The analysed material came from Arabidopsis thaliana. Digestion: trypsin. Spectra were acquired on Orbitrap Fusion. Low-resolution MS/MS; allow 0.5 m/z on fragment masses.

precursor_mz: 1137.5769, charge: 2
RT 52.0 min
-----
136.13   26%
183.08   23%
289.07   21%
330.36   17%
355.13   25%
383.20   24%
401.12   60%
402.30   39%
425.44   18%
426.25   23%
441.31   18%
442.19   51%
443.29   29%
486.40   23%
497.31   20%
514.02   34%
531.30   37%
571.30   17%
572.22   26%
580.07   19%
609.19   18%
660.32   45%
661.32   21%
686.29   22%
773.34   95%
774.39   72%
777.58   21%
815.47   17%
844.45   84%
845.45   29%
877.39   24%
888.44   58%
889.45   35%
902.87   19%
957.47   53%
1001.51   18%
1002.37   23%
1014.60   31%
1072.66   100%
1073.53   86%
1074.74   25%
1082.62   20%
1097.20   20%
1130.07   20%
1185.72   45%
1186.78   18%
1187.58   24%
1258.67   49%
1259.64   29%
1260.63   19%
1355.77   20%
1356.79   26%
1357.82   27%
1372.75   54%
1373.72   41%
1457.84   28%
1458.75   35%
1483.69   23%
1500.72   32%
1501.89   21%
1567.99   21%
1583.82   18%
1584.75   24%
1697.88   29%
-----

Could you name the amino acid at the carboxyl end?
Arginine, written R.

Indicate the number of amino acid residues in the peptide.
19 residues long.

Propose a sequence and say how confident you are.
LASEILM[+15.9949]QNWDIALEELNR (confidence 99%)

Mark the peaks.
* 289.07 = y2
* 383.20 = b4-H2O
* 401.12 = b4
* 486.40 = a5
* 531.30 = y4
* 609.19 = b6-H2O
* 660.32 = y5
* 661.32 = y5 isotope
* 773.34 = y6
* 815.47 = y13-H2O++
* 844.45 = y7
* 845.45 = y7 isotope
* 957.47 = y8
* 1002.37 = y16++
* 1072.66 = y9
* 1073.53 = y9 isotope
* 1258.67 = y10
* 1259.64 = y10 isotope
* 1372.75 = y11
* 1373.72 = y11 isotope
* 1483.69 = b13-H2O or y12-NH3
* 1500.72 = y12
* 1501.89 = y12 isotope

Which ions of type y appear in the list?
y2, y4, y5, y6, y7, y8, y9, y10, y11, y12 and y16.